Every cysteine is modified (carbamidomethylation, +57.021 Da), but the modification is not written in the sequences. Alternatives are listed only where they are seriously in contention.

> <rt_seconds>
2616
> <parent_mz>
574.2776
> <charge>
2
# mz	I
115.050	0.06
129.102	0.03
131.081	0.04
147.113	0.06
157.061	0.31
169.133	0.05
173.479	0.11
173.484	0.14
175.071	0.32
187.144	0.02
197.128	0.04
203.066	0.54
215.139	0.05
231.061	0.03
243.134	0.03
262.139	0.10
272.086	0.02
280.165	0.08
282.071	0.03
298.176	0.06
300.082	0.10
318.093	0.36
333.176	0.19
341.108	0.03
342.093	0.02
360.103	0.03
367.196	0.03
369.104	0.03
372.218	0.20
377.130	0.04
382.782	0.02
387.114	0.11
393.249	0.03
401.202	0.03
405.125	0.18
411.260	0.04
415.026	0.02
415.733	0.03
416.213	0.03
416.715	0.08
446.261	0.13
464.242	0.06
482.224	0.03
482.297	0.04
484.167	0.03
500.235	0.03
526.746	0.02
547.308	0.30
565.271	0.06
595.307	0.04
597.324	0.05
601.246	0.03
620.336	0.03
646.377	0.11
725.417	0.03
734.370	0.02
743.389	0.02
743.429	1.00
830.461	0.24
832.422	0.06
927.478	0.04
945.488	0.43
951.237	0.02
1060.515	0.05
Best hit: SDDSPVTIADK
Reliability: 0.99
Modifications: none | Theoretical neutral mass: 1146.5404 Da | Error: +0.2 ppm | Bonds covered: 10 of 10 | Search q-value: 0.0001 | Order not shown by the fragments: none
Annotation: 129.102 [y1-H2O], 147.113 [y1], 169.133 [internal-PV-CO], 175.071 [a2], 187.144 [internal-TI-CO], 197.128 [internal-PV], 203.066 [b2], 215.139 [internal-TI], 231.061 [internal-DD], 262.139 [y2], 280.165 [internal-PVT-H2O], 298.176 [internal-PVT], 300.082 [b3-H2O], 318.093 [b3], 333.176 [y3], 372.218 [y7²⁺], 377.130 [a4], 387.114 [b4-H2O], 401.202 [internal-TIAD], 405.125 [b4], 411.260 [internal-PVTI], 415.733 [y8²⁺], 446.261 [y4], 464.242 [y9-H2O²⁺], 482.297 [internal-PVTIA], 484.167 [b5-H2O], 547.308 [y5], 565.271 [precursor-H2O²⁺], 597.324 [internal-PVTIAD], 601.246 [b6], 646.377 [y6], 725.417 [y7-H2O], 743.429 [y7], 830.461 [y8], 927.478 [y9-H2O], 945.488 [y9], 1060.515 [y10]

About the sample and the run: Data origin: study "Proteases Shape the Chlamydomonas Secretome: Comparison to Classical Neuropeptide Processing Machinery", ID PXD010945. Species sampled: Chlamydomonas reinhardtii. Recorded for this sample: material: soluble secretome of mating gametes; extract: SDS-PAGE gel slice, tryptic digest. The peptides result from digestion with trypsin. The spectra come from Orbitrap Fusion, and fragmentation was by HCD.